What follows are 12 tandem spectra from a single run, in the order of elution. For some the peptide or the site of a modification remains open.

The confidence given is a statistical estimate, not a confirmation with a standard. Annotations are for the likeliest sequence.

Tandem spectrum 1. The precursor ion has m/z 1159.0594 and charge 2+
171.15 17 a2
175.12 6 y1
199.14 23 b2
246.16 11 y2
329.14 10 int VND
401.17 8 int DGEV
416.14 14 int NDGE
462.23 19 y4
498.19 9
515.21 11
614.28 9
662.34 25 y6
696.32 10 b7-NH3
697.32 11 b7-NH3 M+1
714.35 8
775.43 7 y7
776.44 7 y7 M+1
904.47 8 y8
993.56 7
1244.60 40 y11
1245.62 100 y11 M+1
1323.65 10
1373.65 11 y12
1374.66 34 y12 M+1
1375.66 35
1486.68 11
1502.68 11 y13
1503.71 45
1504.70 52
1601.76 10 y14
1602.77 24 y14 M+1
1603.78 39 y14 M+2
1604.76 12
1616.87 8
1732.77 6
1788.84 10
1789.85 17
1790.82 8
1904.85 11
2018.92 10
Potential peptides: {"VVVNDGEVEEPNEEISLSEAR as its M+3 isotope": 0.90, "VVVN[+0.9840]DGEVEEPNEEISLSEAR as its M+2 isotope": 0.05}
Bond coverage: 11 of 20
Precursor neutral mass: 2316.104 Da (M+3 peak)

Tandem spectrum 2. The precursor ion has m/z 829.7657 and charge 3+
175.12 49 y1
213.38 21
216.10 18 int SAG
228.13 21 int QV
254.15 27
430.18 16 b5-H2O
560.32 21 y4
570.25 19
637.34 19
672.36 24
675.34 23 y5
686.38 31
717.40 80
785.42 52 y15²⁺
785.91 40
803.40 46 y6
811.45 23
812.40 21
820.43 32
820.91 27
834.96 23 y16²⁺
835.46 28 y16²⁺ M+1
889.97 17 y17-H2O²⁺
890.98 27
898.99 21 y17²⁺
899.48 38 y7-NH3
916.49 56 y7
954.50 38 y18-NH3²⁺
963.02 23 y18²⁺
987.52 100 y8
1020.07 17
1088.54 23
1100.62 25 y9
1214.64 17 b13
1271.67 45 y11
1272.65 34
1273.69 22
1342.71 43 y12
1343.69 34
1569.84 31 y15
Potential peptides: {"MSAGTLQQVGAVAGNIAIQDEQKR as its M+2 isotope": 0.95}
Bond coverage: 13 of 23
Precursor neutral mass: 2486.275 Da (M+2 peak)

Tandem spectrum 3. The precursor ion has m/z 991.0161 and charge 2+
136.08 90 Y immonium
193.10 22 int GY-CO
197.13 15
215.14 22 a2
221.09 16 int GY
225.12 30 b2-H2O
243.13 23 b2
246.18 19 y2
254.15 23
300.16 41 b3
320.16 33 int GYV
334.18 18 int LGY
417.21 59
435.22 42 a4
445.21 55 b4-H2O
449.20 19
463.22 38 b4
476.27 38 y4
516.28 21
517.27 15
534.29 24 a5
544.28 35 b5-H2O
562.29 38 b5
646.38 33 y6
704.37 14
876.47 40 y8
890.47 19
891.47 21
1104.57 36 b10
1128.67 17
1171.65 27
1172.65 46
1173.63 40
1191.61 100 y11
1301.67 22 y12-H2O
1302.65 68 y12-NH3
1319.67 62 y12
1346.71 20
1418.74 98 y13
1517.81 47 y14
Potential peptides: {"ELGYVVQSLDTEGITEVK as its M+1 isotope": 0.99}
Bond coverage: 10 of 17
Precursor neutral mass: 1980.018 Da (M+1 peak)

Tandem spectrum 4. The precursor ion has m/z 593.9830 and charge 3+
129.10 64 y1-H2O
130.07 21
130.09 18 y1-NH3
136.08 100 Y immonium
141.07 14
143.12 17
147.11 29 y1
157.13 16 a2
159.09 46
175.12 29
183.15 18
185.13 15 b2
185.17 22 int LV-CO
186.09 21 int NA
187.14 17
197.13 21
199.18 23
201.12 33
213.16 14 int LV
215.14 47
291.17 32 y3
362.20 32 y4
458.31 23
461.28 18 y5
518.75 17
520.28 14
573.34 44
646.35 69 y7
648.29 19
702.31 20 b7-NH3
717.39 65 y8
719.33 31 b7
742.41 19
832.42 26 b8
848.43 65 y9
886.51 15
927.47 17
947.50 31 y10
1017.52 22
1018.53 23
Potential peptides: {"IAN[+0.9840]AYNALVMAGQVASGK as its M+1 isotope": 0.55, "IANAYN[+0.9840]ALVMAGQVASGK as its M+1 isotope": 0.30}
Precursor neutral mass: 1778.927 Da (M+1 peak)

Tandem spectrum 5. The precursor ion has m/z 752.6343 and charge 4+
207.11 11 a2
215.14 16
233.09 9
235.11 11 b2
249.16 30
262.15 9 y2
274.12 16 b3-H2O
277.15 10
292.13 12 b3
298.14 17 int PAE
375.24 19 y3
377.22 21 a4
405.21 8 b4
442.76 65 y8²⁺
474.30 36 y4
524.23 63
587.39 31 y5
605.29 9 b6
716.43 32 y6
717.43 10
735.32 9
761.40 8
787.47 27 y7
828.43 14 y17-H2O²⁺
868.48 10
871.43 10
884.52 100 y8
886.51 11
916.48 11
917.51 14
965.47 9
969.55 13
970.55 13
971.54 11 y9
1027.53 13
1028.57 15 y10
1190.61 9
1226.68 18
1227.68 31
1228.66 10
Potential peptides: {"FSGIAEIEDLRTVTGEGSDGSPAEIVISR as its M+2 isotope": 0.90}
Bond coverage: 13 of 28
Precursor neutral mass: 3006.508 Da (M+2 peak)

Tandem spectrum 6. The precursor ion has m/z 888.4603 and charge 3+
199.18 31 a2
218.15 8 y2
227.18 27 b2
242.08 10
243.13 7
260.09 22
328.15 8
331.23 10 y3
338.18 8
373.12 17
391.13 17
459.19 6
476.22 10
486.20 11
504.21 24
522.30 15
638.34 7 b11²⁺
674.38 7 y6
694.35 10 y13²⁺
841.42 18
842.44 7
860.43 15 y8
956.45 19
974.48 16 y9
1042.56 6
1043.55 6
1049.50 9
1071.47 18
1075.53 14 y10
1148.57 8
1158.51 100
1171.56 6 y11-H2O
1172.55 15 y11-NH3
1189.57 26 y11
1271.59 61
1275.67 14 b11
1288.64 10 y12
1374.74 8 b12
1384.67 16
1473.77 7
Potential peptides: {"ILLDDGKLMFEVVNTNGEDEVLAK as its M+1 isotope": 0.90}
Bond coverage: 10 of 23
Precursor neutral mass: 2662.359 Da (M+1 peak)

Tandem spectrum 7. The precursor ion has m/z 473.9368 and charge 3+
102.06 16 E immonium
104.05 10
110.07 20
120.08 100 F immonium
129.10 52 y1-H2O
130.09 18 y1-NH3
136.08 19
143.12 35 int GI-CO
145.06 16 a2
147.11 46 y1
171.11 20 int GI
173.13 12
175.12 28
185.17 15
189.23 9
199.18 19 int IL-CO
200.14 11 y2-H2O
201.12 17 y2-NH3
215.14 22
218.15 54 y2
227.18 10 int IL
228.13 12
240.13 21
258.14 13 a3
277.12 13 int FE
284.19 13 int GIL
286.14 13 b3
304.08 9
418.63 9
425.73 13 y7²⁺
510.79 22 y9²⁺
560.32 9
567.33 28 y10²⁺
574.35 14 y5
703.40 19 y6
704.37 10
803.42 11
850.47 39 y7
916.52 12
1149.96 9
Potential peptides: {"DGILGIFEKLDAK as its M+1 isotope": 0.99}
Bond coverage: 7 of 12
Precursor neutral mass: 1418.789 Da (M+1 peak)

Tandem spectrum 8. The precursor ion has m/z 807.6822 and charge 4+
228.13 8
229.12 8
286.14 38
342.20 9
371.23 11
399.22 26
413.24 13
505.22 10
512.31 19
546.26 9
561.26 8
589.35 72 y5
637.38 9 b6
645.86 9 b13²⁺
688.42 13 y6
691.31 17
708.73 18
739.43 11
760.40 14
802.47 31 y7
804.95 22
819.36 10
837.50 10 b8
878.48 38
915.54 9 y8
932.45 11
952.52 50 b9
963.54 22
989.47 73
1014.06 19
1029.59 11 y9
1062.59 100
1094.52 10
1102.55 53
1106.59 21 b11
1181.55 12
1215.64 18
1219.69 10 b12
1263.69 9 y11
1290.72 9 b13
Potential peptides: {"RPGNVLSIDPGLALNQGNFSFNLNVPFAVR as its M+1 isotope": 0.50, "RPGNVLSIDPGLALN[+0.9840]QGNFSFNLNVPFAVR": 0.20, "RPGNVLSIDPGLALNQGN[+0.9840]FSFNLNVPFAVR": 0.15}
Precursor neutral mass: 3226.700 Da (M+1 peak)

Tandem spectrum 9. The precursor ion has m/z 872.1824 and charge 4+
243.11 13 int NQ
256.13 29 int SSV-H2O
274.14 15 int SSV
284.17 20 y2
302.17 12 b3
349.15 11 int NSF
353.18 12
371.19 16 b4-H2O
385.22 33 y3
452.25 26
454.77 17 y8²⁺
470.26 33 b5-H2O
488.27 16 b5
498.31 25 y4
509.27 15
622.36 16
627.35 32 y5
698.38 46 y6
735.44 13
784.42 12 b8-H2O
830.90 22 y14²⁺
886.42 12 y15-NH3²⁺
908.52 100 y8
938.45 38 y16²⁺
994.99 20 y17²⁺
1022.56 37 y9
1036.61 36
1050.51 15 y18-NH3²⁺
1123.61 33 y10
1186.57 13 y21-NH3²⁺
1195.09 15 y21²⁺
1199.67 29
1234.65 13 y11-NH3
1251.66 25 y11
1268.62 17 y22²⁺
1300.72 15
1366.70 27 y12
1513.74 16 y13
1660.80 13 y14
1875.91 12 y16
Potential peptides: {"TLSSVINSFFGTNQLSQFM[+15.9949]DQTNPLAEITHK as its M+1 isotope": 0.98}
Bond coverage: 18 of 30
Precursor neutral mass: 3484.700 Da (M+1 peak)

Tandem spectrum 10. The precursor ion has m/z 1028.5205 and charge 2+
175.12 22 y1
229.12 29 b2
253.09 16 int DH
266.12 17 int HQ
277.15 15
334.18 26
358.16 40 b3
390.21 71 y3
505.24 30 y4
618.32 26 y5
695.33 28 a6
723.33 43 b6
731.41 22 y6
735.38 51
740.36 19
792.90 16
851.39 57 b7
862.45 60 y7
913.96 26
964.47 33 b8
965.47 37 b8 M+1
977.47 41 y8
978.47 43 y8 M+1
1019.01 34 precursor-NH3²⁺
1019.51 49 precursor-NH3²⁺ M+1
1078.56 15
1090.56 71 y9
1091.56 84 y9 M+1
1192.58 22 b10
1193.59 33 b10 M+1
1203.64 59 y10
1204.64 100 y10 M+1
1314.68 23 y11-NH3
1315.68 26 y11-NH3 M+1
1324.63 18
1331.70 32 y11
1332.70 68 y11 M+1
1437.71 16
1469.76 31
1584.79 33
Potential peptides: {"LDEIDHQILDMLIDNTR as its M+2 isotope": 0.99}
Bond coverage: 12 of 16
Protein: Lrp/AsnC family transcriptional regulator, regulator for asnA, asnC and gidA (SAMN05192540_2944, A0A1H4RRN3)
Precursor neutral mass: 2055.026 Da (M+2 peak)

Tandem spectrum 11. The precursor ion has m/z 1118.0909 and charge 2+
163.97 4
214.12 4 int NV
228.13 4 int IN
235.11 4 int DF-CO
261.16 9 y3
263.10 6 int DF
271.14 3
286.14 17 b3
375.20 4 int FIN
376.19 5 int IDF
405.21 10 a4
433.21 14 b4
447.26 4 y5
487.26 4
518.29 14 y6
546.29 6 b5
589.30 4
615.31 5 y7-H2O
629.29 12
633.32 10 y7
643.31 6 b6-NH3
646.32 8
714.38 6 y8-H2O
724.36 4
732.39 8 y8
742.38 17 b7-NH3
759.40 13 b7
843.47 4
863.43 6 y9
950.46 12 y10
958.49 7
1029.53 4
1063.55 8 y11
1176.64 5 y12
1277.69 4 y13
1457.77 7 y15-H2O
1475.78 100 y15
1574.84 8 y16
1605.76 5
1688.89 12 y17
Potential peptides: {"GIDFINVPTTLLSMVDASVGGK as its M+1 isotope": 0.99}
Bond coverage: 15 of 21
Precursor neutral mass: 2234.167 Da (M+1 peak)

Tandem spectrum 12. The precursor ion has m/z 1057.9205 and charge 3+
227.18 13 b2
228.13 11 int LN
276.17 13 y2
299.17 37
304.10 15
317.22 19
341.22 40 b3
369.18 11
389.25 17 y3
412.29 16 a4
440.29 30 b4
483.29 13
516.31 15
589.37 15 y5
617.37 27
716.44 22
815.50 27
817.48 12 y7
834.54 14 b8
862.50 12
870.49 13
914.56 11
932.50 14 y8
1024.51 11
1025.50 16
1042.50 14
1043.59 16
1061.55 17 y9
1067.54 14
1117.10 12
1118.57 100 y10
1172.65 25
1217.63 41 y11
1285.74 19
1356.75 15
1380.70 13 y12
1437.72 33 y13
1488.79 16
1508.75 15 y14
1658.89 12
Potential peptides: {"LLNVPLAIVDATVLTEAGYVGEDVESILTR as its M+1 isotope": 0.99}
Bond coverage: 15 of 29
Protein: ATP-dependent Clp protease ATP-binding subunit ClpX (clpX, A0A1H4N1B5)
Precursor neutral mass: 3170.740 Da (M+1 peak)

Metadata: The sample derives from Maribacter sp. MAR_2009_72. The study asks how particle-associated Maribacter strains degrade laminarin without a canonical polysaccharide utilization locus. Maribacter sp. MAR_2009_72 was grown on limiting casamino acids alone or with added laminarin, glucose or galactose, in triplicate cultures, and whole-cell proteomes were compared. Recorded for this sample: strain: MAR_2009_72 (DSM 29384); material: cells; medium: HaHa_100V with 0.3 g/L casamino acids; treatment: galactose; dose: 2 g/L; time: harvest at OD600 0.25. Digest: trypsin. The instrument in this experiment was Q Exactive HF; ions were fragmented by HCD.